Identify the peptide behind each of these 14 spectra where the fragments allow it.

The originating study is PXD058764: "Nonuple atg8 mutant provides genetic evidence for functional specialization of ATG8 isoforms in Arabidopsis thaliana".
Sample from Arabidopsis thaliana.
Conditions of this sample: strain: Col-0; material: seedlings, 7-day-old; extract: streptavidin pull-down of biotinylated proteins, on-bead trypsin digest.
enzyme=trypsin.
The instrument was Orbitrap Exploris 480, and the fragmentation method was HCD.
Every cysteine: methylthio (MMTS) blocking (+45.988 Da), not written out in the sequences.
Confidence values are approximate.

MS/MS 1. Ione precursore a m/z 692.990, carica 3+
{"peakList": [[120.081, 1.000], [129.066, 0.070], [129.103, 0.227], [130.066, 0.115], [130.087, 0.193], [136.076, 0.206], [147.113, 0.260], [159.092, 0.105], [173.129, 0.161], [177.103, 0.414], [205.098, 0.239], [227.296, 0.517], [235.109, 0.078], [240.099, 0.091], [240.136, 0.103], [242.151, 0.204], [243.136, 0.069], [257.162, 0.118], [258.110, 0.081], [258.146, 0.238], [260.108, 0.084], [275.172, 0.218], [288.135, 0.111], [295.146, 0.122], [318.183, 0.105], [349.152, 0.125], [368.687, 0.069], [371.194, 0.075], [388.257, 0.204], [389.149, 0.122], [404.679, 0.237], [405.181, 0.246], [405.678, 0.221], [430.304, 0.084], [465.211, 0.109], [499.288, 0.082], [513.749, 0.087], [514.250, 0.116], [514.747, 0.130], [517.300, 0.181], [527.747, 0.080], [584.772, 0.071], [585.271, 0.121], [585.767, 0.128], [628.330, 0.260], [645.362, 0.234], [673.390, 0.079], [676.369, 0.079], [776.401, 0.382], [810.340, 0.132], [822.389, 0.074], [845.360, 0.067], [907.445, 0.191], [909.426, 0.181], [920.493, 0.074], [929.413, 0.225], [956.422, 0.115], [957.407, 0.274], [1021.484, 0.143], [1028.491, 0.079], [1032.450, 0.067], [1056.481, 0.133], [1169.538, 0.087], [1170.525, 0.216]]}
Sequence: GFLQQPDFVNMMQEIQK, carrying an aluminium ion in place of three protons (+23.958 Da) at an undetermined site (confidence 90%)
Ion assignments: {"120.08": "imm F", "177.10": "a_2", "776.40": "y_6", "957.41": "b_8", "147.11": "y_1", "628.33": "y_5-NH3", "205.10": "b_2", "258.15": "y_2-NH3", "645.36": "y_5", "129.10": "y_1-H2O", "929.41": "a_8", "275.17": "y_2", "1170.53": "b_10", "242.15": "int. LQ", "388.26": "y_3", "130.09": "y_1-NH3", "907.45": "y_7", "517.30": "y_4", "1021.48": "y_8", "1056.48": "b_9", "810.34": "b_7", "389.15": "int. MQE", "257.16": "y_2-H2O", "318.18": "b_3", "240.10": "int. QE-H2O", "260.11": "int. MQ", "499.29": "y_4-H2O", "258.11": "int. QE", "371.19": "int. QEI", "243.14": "int. EI"}

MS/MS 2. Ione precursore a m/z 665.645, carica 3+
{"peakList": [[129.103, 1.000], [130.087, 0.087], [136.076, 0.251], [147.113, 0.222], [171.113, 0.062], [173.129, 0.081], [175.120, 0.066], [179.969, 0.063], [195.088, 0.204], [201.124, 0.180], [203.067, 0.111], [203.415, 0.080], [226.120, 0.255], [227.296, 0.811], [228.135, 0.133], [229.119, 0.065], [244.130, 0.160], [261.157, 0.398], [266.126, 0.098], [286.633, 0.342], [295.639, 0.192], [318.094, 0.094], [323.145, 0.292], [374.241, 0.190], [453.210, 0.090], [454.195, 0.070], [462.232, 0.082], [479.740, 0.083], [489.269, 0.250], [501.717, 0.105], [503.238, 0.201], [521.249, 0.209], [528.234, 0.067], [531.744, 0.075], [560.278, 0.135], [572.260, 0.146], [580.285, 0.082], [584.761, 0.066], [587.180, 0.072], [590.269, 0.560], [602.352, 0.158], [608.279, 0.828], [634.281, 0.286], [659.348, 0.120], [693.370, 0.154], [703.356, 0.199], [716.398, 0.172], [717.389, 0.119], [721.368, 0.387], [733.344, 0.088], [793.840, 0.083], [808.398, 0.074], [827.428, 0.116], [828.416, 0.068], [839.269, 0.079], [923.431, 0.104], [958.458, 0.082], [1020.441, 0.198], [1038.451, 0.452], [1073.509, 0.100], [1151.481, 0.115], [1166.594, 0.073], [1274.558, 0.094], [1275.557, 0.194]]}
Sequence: HGAGPTSLSDD(-h2o)MQNLDINK (confidence 40%) / HGAGPTSLSD(-h2o)DMQNLDINK (confidence 35%)
Ion assignments under the best match: {"129.10": "y_1-H2O", "608.28": "b_7", "590.27": "b_7-H2O", "261.16": "y_2", "721.37": "b_8", "323.15": "b_4", "226.12": "int. AGP", "489.27": "y_4", "147.11": "y_1", "521.25": "b_6", "195.09": "b_2", "503.24": "b_6-H2O", "703.36": "b_8-H2O", "1020.44": "b_11", "295.64": "b_7-H2O++", "374.24": "y_3", "201.12": "int. SL", "716.40": "y_6", "244.13": "y_2-NH3", "602.35": "y_5", "693.37": "a_8", "228.14": "int. NL", "827.43": "y_7-NH3", "1151.48": "b_12", "203.07": "int. SD", "501.72": "b_11-H2O++", "923.43": "b_10", "266.13": "b_3", "453.21": "b_10-H2O++", "130.09": "y_1-NH3", "479.74": "y_8-NH3++", "580.29": "a_7", "173.13": "int. SL-CO", "808.40": "b_9", "229.12": "int. LD"}

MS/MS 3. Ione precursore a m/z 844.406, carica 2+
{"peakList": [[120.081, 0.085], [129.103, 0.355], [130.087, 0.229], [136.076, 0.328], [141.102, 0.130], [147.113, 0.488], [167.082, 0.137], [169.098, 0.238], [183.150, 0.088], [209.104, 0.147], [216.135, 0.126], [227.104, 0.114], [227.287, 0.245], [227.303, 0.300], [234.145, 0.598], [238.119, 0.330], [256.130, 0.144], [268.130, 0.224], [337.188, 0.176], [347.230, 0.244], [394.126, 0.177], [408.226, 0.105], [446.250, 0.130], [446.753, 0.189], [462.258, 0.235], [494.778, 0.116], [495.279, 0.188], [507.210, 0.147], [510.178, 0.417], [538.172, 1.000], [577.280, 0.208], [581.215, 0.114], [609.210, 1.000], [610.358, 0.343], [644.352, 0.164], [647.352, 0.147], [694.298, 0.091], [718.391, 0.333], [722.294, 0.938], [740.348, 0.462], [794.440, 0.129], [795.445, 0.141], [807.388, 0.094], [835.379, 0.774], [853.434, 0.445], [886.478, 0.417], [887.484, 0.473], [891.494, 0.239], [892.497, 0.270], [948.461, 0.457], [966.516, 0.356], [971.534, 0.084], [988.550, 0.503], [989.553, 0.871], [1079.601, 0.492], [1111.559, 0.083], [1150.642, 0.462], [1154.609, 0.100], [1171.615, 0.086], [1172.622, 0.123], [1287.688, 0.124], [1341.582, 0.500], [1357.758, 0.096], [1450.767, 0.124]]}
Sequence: DN(-nh3)GMHALIIYDDLSK (confidence 70%)
Ion assignments: {"609.21": "b_6", "538.17": "b_5", "722.29": "b_7", "835.38": "b_8", "234.15": "y_2", "1341.58": "b_12", "1079.60": "y_9", "147.11": "y_1", "1150.64": "y_10", "740.35": "y_6", "948.46": "b_9", "853.43": "y_7", "510.18": "a_5", "966.52": "y_8", "129.10": "y_1-H2O", "136.08": "imm Y", "347.23": "y_3", "462.26": "y_4", "130.09": "y_1-NH3", "577.28": "y_5", "394.13": "int. YDD", "644.35": "y_11++", "209.10": "int. HA", "507.21": "int. IYDD", "216.14": "y_2-H2O", "1287.69": "y_11", "581.22": "a_6", "807.39": "a_8", "694.30": "a_7"}

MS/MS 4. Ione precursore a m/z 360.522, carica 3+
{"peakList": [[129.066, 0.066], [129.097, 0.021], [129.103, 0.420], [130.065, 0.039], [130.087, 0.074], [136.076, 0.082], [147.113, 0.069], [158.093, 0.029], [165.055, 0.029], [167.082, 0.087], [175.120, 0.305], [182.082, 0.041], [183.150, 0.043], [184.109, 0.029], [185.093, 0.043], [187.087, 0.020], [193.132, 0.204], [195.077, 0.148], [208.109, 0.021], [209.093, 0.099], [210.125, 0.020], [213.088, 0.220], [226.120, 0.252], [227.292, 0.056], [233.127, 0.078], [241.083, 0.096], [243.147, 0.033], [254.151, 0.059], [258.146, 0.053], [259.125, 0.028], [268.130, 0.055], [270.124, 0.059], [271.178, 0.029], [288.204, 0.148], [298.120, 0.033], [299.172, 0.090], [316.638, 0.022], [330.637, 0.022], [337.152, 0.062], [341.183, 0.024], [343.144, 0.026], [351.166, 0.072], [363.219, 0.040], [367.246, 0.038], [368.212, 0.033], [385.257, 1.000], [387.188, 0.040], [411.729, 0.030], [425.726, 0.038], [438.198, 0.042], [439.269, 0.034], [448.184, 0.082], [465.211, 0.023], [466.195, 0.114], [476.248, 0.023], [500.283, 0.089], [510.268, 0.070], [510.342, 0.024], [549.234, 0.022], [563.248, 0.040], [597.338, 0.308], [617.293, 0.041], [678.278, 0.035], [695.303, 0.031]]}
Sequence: EE(-h2o)NKPDPLR (confidence 45%) / E(-h2o)ENKPDPLR (confidence 45%)
Ion assignments under the best match: {"385.26": "y_3", "597.34": "y_5", "175.12": "y_1", "213.09": "a_2", "193.13": "y_3++", "288.20": "y_2", "466.20": "b_4-NH3", "241.08": "b_2", "299.17": "y_5++", "500.28": "y_4", "363.22": "y_6++", "563.25": "b_5-NH3", "367.25": "y_3-H2O", "678.28": "b_6-NH3", "243.15": "int. NK", "695.30": "b_6", "411.73": "y_7-NH3++", "158.09": "y_1-NH3", "271.18": "y_2-NH3", "341.18": "int. KPD", "465.21": "b_4-H2O"}

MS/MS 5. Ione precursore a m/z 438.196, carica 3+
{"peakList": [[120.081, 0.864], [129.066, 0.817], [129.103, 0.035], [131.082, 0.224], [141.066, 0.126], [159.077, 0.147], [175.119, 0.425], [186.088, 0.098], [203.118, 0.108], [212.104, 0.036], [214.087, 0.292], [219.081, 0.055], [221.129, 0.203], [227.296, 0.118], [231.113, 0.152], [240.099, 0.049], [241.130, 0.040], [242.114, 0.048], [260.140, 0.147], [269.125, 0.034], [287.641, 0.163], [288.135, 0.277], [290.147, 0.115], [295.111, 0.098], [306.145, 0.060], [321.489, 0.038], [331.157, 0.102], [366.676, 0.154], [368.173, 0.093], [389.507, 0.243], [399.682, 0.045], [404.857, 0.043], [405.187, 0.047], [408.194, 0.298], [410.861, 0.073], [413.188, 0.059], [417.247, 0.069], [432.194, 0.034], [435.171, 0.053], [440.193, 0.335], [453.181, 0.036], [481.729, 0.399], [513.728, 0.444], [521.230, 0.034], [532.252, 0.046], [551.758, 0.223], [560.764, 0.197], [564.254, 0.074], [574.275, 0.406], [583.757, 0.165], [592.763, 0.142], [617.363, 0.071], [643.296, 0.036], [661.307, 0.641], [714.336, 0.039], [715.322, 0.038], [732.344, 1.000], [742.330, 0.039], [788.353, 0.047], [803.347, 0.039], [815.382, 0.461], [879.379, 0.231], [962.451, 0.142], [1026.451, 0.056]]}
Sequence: GAGTFM(ox)ASHFDR (confidence 99%)
Ion assignments: {"732.34": "y_6", "120.08": "imm F", "129.07": "b_2", "661.31": "y_5", "815.38": "y_7-CH4SO", "513.73": "y_8++", "175.12": "y_1", "574.28": "y_4", "481.73": "y_8-CH4SO++", "440.19": "y_7++", "408.19": "y_7-CH4SO++", "288.14": "int. GTF-H2O", "879.38": "y_7", "131.08": "int. GT-CO", "560.76": "y_10-CH4SO++", "583.76": "y_10-H2O++", "287.64": "y_4++", "366.68": "y_6++", "159.08": "int. GT", "962.45": "y_8-CH4SO", "592.76": "y_10++", "141.07": "int. GT-H2O", "290.15": "y_2", "331.16": "y_5++", "295.11": "int. FM(ox)", "186.09": "b_3", "564.25": "y_9++", "306.15": "int. GTF", "1026.45": "y_8", "219.08": "int. M(ox)A", "532.25": "y_9-CH4SO++", "714.34": "y_6-H2O", "715.32": "y_6-NH3", "643.30": "y_5-H2O", "453.18": "int. GTFM(ox)", "432.19": "precursor-H2O+++", "269.13": "b_4-H2O"}

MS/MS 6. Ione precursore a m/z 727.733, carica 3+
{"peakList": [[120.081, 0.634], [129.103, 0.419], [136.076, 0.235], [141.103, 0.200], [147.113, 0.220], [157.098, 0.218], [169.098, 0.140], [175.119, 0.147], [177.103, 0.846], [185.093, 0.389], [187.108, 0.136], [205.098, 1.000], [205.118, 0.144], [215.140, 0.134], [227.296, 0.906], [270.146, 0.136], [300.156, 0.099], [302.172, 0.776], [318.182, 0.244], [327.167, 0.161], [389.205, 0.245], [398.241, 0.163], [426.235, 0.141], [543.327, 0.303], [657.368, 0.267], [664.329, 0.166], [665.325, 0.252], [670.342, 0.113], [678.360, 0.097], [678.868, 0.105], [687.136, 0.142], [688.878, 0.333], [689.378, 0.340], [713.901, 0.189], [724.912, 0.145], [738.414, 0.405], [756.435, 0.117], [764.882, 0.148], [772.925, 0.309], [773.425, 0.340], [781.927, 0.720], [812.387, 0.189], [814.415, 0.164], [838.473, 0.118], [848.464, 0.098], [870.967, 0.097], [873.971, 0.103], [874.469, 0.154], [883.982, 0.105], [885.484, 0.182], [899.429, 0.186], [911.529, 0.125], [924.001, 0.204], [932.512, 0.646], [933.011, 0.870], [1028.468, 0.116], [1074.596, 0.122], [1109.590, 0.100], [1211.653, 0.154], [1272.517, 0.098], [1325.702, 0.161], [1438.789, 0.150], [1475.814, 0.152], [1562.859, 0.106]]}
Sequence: GFLPATGVLNHYRPVAVSPSV (confidence 99%)
Ion assignments: {"205.10": "b_2", "933.01": "y_18++ M+1", "177.10": "a_2", "302.17": "y_3", "932.51": "y_18++", "120.08": "imm F", "389.21": "y_4", "318.18": "b_3", "136.08": "imm Y", "924.00": "y_18-NH3++", "1325.70": "y_12", "327.17": "int. PATG", "1211.65": "y_11", "1438.79": "y_13", "205.12": "y_2", "426.24": "int. PATGV", "187.11": "y_2-H2O", "270.15": "int. PAT", "911.53": "y_9", "1074.60": "y_10", "883.98": "y_17++", "848.46": "y_16++"}

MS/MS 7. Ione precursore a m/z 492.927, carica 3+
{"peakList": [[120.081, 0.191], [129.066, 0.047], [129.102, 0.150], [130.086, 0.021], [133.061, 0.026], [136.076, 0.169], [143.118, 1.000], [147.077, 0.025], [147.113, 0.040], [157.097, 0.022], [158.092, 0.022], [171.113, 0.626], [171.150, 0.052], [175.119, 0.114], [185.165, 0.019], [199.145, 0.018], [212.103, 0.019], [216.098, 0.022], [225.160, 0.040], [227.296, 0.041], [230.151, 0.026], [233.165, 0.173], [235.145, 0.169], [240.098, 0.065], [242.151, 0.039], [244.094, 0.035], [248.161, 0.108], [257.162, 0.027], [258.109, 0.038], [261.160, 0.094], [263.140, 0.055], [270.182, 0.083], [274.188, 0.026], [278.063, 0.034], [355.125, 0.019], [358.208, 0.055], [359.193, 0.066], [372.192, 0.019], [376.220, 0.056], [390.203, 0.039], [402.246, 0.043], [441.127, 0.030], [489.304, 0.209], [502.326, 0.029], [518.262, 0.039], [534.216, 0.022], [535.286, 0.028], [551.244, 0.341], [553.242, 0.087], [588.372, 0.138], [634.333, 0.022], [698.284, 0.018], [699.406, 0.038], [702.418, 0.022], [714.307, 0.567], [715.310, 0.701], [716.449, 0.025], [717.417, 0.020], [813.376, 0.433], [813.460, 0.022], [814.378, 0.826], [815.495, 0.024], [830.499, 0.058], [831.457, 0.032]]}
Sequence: FLEQQNQ(deam)VLQTK (confidence 75%) / FLEQQN(deam)QVLQTK (confidence 20%)
Ion assignments under the best match: {"489.30": "y_4", "120.08": "imm F", "233.17": "a_2", "129.10": "y_1-H2O", "588.37": "y_5", "248.16": "y_2", "261.16": "b_2", "359.19": "y_3-NH3", "376.22": "y_3", "358.21": "y_3-H2O", "147.11": "y_1", "390.20": "b_3", "518.26": "b_4", "699.41": "y_6-H2O", "831.46": "y_7", "535.29": "y_9-H2O++", "230.15": "y_2-H2O", "130.09": "y_1-NH3", "717.42": "y_6", "372.19": "b_3-H2O"}

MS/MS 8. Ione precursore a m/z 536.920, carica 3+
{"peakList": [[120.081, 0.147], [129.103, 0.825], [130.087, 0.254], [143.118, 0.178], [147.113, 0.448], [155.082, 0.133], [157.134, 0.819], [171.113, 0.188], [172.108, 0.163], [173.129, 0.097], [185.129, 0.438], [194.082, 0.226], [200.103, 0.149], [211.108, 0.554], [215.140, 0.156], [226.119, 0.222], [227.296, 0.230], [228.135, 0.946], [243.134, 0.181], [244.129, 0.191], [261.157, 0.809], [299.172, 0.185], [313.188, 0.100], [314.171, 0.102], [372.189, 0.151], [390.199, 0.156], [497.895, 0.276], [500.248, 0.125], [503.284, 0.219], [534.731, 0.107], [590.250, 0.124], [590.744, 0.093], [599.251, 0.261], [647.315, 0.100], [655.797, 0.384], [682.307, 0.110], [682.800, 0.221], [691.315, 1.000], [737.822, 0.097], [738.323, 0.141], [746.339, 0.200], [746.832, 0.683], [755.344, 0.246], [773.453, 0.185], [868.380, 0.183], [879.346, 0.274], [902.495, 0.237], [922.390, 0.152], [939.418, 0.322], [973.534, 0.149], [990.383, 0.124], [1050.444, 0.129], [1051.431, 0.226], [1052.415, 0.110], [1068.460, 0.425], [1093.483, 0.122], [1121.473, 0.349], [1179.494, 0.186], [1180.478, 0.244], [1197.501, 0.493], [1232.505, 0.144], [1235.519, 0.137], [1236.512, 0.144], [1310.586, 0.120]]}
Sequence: unassigned

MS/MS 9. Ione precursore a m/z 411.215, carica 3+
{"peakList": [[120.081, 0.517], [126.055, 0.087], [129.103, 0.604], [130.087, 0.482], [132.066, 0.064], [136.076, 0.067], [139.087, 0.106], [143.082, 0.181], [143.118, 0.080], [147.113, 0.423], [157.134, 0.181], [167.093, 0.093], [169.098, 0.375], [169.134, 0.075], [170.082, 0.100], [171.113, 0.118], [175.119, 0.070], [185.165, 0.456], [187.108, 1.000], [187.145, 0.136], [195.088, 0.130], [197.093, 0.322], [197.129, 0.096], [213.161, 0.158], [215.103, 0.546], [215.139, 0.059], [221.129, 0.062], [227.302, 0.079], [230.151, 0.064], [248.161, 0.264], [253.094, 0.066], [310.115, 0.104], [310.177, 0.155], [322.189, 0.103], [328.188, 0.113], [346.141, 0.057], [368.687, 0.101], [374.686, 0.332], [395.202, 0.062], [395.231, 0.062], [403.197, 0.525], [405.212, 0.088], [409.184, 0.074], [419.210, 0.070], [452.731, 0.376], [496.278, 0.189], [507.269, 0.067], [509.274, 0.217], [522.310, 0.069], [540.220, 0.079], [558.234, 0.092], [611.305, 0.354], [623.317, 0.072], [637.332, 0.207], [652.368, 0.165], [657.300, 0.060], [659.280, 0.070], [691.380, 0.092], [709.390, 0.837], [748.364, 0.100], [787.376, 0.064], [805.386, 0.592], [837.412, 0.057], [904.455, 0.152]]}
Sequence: (+26)-STLVGHDTFTK (confidence 85%)
Ion assignments: {"187.11": "a_2", "129.10": "y_1-H2O", "805.39": "y_7", "215.10": "b_2", "403.20": "y_7++", "120.08": "imm F", "130.09": "y_1-NH3", "185.17": "int. LV-CO", "147.11": "y_1", "452.73": "y_8++", "611.31": "y_5", "374.69": "y_6++", "197.09": "b_2-H2O", "248.16": "y_2", "509.27": "y_9++", "496.28": "y_4", "213.16": "int. LV", "310.18": "b_3-H2O", "904.46": "y_8", "187.15": "int. TL-CO", "195.09": "int. GH", "328.19": "b_3", "310.12": "int. GHD", "368.69": "b_7++", "748.36": "y_6", "197.13": "int. TL-H2O", "167.09": "int. GH-CO", "405.21": "precursor-H2O+++", "409.18": "int. VGHD", "419.21": "b_8++", "253.09": "int. HD", "787.38": "y_7-H2O", "230.15": "y_2-H2O", "395.23": "y_3", "215.14": "int. TL", "837.41": "b_8"}

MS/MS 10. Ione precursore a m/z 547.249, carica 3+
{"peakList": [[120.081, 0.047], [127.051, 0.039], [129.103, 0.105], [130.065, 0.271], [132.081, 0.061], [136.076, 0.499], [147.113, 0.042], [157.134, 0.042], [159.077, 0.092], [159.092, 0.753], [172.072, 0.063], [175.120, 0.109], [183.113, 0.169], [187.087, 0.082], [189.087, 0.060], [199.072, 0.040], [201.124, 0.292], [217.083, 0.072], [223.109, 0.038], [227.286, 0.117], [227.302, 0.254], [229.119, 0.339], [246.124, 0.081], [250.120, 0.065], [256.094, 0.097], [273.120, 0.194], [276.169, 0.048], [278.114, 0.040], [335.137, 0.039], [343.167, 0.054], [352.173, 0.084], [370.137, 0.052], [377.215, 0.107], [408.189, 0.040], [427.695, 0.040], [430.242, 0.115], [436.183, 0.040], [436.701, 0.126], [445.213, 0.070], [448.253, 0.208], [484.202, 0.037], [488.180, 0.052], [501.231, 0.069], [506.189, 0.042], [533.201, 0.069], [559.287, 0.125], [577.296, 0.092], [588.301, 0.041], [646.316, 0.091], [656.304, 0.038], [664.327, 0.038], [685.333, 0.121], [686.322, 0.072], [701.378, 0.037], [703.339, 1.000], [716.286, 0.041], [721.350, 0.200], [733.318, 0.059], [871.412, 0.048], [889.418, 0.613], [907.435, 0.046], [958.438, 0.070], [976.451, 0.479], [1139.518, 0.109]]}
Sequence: none found

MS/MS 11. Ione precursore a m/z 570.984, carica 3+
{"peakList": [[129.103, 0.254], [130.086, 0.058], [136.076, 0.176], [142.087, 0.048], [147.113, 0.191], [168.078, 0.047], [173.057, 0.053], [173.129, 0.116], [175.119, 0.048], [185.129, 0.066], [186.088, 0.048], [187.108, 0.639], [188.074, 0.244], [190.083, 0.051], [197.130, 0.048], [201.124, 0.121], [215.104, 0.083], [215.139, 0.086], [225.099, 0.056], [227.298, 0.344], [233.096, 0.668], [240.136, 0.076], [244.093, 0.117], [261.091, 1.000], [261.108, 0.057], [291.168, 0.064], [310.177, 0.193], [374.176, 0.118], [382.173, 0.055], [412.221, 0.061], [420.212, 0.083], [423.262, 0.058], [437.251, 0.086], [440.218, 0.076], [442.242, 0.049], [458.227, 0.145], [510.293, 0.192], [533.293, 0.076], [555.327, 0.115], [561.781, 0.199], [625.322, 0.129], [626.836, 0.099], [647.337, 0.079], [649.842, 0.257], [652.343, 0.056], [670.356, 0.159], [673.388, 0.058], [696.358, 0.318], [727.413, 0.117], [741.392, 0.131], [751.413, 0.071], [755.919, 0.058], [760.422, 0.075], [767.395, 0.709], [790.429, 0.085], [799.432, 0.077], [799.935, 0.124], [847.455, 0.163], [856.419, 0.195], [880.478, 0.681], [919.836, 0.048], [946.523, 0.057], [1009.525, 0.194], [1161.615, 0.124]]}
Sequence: ISLVHSQVSLNIEGSK (confidence 99%)
Ion assignments: {"649.84": "y_12++", "129.10": "y_1-H2O", "147.11": "y_1", "847.46": "y_8", "1161.62": "y_11", "799.94": "y_15++ M+1", "201.12": "b_2", "173.13": "a_2", "790.43": "y_15-H2O++", "420.21": "y_4", "647.34": "y_6", "799.43": "y_15++", "533.29": "y_5", "760.42": "y_7", "291.17": "y_3", "755.92": "y_14++", "130.09": "y_1-NH3", "946.52": "y_9"}

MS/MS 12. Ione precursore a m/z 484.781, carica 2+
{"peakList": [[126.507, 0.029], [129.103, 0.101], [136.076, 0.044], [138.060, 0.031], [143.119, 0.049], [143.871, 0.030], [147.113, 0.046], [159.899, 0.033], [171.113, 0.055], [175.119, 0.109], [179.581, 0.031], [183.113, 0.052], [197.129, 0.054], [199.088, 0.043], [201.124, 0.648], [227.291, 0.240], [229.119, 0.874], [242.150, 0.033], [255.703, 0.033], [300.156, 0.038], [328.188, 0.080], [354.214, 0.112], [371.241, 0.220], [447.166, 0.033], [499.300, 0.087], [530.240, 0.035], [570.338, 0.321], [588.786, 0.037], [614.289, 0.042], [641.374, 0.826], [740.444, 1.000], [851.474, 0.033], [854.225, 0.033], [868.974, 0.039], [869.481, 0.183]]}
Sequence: VEVAAQPVR (confidence 99%)
Ion assignments: {"740.44": "y_7", "229.12": "b_2", "641.37": "y_6", "201.12": "a_2", "570.34": "y_5", "371.24": "y_3", "869.48": "y_8", "354.21": "y_3-NH3", "175.12": "y_1", "499.30": "y_4", "328.19": "b_3", "171.11": "int. VA", "197.13": "int. PV", "143.12": "int. VA-CO", "300.16": "int. EVA", "242.15": "int. VAA", "851.47": "y_8-H2O"}

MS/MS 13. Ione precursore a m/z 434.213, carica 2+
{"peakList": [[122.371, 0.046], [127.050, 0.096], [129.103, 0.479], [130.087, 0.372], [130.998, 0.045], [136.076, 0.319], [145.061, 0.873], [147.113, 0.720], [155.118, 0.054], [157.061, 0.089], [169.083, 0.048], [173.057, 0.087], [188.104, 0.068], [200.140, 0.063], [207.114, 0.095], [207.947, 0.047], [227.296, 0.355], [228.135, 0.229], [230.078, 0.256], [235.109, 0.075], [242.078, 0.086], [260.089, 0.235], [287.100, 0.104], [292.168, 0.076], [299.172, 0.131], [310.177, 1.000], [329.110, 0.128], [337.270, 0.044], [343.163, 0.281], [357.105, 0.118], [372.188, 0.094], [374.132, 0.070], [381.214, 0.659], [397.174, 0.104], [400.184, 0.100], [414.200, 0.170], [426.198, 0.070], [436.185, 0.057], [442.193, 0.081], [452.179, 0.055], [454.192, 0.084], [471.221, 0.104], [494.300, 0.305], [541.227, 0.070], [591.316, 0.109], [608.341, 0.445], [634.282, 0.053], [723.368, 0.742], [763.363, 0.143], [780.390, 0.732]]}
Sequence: SGDNLAYK (confidence 99%)
Ion assignments: {"310.18": "y_2", "145.06": "b_2", "723.37": "y_6", "780.39": "y_7", "147.11": "y_1", "381.21": "y_3", "129.10": "y_1-H2O", "608.34": "y_5", "130.09": "y_1-NH3", "136.08": "imm Y", "494.30": "y_4", "343.16": "int. DNL", "230.08": "int. DN", "260.09": "b_3", "228.14": "int. NL", "414.20": "int. DNLA", "763.36": "y_7-NH3", "299.17": "int. NLA", "357.11": "b_4-NH3", "591.32": "y_5-NH3", "287.10": "int. GDN", "400.18": "int. GDNL", "127.05": "b_2-H2O", "207.11": "int. AY-CO", "173.06": "int. GD", "242.08": "b_3-H2O", "292.17": "y_2-H2O", "235.11": "int. AY", "374.13": "b_4", "541.23": "b_6-NH3", "200.14": "int. NL-CO"}

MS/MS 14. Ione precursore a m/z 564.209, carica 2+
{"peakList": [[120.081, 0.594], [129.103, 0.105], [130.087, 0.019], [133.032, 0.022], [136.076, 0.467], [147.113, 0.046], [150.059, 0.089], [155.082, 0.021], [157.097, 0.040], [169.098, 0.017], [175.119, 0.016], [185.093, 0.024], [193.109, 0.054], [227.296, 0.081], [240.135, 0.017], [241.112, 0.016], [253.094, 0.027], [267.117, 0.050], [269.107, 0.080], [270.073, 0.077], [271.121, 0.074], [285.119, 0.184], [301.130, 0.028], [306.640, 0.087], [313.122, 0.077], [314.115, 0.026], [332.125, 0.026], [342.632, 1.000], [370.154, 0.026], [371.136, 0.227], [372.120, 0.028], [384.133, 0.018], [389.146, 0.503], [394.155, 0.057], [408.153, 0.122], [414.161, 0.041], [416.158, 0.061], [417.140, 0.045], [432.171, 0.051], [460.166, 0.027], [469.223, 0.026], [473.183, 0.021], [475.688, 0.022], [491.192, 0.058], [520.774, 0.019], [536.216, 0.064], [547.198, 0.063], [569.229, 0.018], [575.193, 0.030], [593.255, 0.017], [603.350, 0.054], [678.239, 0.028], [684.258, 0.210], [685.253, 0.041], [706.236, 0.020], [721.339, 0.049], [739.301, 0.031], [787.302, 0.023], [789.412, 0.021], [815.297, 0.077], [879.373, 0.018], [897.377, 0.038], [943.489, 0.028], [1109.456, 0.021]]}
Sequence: HMYHDMYM (confidence 99%)
Ion assignments: {"342.63": "b_5++", "136.08": "imm Y", "684.26": "b_5", "285.12": "b_4++", "408.15": "b_6++", "150.06": "y_1", "269.11": "b_2", "815.30": "b_6", "313.12": "y_2", "547.20": "int. MYHD", "416.16": "int. YHD", "432.17": "b_3", "414.16": "b_3-H2O", "301.13": "int. YH", "678.24": "y_5-H2O", "253.09": "int. HD", "787.30": "a_6", "384.13": "int. HDM", "569.23": "b_4", "241.11": "a_2"}